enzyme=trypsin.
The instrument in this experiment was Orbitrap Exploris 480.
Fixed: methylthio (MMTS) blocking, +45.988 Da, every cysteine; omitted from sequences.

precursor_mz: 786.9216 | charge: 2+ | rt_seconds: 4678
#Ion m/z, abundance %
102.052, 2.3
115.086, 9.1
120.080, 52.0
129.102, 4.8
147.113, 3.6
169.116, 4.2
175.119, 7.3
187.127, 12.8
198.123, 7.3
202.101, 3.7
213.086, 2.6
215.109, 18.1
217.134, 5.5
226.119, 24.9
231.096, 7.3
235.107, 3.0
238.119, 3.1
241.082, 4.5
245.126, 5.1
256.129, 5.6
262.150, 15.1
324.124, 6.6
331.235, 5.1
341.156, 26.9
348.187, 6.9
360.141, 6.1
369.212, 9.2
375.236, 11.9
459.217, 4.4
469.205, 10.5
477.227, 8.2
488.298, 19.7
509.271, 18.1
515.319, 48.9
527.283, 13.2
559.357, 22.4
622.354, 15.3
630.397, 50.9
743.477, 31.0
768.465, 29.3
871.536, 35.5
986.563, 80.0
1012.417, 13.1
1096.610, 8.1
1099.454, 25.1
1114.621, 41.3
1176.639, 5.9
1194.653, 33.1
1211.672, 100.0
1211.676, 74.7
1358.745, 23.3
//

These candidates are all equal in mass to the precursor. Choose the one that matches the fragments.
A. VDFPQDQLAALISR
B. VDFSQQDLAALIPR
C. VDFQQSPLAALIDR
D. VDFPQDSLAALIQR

A
Matched b and y ions per candidate: 11 for A, 3 for B, 3 for C and 7 for D.

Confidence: 99%
Explained peaks: y1 (175.119); y2 (262.150); y3 (375.236); y5 (559.357); y6 (630.397); y7 (743.477); y8 (871.536); y9 (986.563); y10 (1114.621); y11 (1211.672); y12 (1358.745); y2-NH3 (245.126); y10-H2O (1096.610); y11-NH3 (1194.653); int PQ-CO (198.123); int PQ (226.119); int PQDQ (469.205); immonium F (120.080)